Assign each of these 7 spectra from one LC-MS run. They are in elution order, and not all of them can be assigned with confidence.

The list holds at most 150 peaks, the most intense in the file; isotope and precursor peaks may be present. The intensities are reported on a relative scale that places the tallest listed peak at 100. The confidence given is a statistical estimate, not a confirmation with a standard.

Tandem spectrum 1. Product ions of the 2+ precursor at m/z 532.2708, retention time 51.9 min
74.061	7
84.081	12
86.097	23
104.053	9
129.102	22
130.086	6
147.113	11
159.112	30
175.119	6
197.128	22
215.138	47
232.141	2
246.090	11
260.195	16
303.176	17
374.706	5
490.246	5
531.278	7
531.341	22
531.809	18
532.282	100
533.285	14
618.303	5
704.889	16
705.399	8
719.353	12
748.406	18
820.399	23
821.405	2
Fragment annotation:
y1 +K: 147.113
y2 +I: 260.195
y4 +DD: 490.246
y5 +Q: 618.303
y6 +T: 719.353
y7 +T: 820.399
y1-H2O: 129.102
y1-NH3: 130.086
a2: 215.138
immonium T: 74.061
immonium K-NH3: 84.081
immonium L/I: 86.097
y7 iso1: 821.405
Proposed peptide: EITTQDDIK as its M+1 isotope
P(correct): 99%

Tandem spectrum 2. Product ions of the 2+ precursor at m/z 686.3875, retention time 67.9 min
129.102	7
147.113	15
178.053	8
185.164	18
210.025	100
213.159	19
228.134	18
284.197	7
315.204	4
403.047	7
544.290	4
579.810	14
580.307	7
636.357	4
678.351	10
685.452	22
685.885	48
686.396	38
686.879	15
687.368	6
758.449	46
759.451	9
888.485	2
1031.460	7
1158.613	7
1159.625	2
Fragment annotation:
y1 +K: 147.113
y8: 888.485
y10(2+) +AQ: 544.290
y11 +A: 1158.613
y11(2+): 579.810
y12(2+) +L: 636.357
b2 +VL: 213.159
b3 +A: 284.197
y1-H2O: 129.102
a2: 185.164
parent(2+): 685.885
y11(2+) iso1: 580.307
y11 iso1: 1159.625
Proposed peptide: VLAAQNKAEDALK as its M+1 isotope
P(correct): 75%
Could also be: VLAAQNKADEALK as its M+1 isotope, probability 15%

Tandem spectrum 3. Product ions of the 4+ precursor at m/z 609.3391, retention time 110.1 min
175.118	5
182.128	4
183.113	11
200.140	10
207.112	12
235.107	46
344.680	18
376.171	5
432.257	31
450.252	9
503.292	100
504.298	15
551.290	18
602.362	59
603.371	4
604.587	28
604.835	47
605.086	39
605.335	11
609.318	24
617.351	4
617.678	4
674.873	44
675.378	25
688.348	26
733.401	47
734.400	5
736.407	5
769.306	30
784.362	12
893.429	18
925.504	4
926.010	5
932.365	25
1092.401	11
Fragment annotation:
y1 +R: 175.118
y5: 551.290
y6 +H: 688.348
y6(2+): 344.680
y12(2+): 674.873
y12(3+): 450.252
y16(2+): 925.504
y11-H2O(2+): 617.351
a2: 200.140
parent-H2O(4+): 604.587
parent-NH3(4+): 604.835
parent-NH3(4+) iso1: 605.086
parent-NH3(4+) iso2: 605.335
y12(2+) iso1: 675.378
y16(2+) iso1: 926.010
Proposed peptide: QVIDKPFEKPLLHTVHGVGYR as its M+1 isotope
P(correct): 85%

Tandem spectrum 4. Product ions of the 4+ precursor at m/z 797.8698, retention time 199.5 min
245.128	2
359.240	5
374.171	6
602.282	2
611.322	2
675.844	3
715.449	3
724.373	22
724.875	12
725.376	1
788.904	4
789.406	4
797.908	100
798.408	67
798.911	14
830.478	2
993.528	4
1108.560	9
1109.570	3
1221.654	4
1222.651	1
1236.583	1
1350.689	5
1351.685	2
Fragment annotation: none made
Proposed peptide: FIQM(+15.99)C(+57.02)GGLSAREMEAQVLDSMDLERER as its M+1 isotope
P(correct): 20%
Could also be: FIQMC(+57.02)GGLSAREM(+15.99)EAQVLDSMDLERER as its M+1 isotope, probability 20%; FIQMC(+57.02)GGLSAREMEAQVLDSM(+15.99)DLERER as its M+1 isotope, probability 20%

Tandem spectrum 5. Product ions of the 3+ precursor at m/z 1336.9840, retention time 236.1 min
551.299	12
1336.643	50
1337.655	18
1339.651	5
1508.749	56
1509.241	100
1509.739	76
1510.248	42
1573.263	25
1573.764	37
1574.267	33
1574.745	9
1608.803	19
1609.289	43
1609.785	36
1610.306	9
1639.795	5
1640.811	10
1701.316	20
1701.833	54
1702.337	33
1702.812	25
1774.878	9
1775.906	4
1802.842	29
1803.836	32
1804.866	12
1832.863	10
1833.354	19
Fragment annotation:
y4: 551.299
y25(2+): 1339.651
y28(2+) +PLQ: 1508.749
y29(2+) +E: 1573.263
y30(2+) +A: 1608.803
y32(2+) +GQ: 1701.316
y33(2+) +F: 1774.878
y28(2+) iso1: 1509.241
y28(2+) iso2: 1509.739
y28(2+) iso3: 1510.248
y29(2+) iso1: 1573.764
y29(2+) iso2: 1574.267
Proposed peptide: MIVDFGQAEPLQILTSSGQSGNPASAHYRDGLDAWFK as its M+2 isotope
P(correct): 55%

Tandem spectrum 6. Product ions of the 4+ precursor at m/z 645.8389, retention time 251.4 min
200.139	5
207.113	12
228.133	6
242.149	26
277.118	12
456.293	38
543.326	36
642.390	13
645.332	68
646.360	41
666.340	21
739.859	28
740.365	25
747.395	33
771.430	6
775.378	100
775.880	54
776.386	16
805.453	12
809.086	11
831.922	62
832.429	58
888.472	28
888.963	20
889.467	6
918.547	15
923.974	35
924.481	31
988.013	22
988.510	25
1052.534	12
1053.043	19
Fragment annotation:
b13(2+): 775.378
b14(2+) +L: 831.922
b15(2+) +L: 888.472
b16(2+) +A: 923.974
b17(2+) +Q: 988.013
b18(2+) +E: 1052.534
b13(2+) iso1: 775.880
b13(2+) iso2: 776.386
b14(2+) iso1: 832.429
b16(2+) iso1: 924.481
b17(2+) iso1: 988.510
b18(2+) iso1: 1053.043
Proposed peptide: ITDKLDM(+15.99)QARVDFLLAQEVEAR as its M+3 isotope
P(correct): 60%

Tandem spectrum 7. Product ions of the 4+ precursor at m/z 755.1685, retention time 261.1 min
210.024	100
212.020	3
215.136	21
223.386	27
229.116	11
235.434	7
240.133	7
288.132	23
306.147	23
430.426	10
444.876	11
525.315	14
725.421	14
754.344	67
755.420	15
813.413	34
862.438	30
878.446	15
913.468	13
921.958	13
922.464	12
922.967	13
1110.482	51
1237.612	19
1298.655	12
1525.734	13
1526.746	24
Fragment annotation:
y5: 525.315
y7 +TV: 725.421
y16(2+): 862.438
b2 +TL: 215.136
Proposed peptide: TLNLQPGAIITGIVVDIDGDWVTVHAGLK as its M+2 isotope
P(correct): 55%

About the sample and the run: Origin (species): Pseudomonas putida KT2440. Sample details: strain: PaW85 (KT2440 isogenic); material: whole cells; genotype: wild type; medium: M9 glucose + casamino acids; time: mid-log phase. The peptides result from digestion with trypsin. What were the spectra measured on? LTQ Orbitrap XL.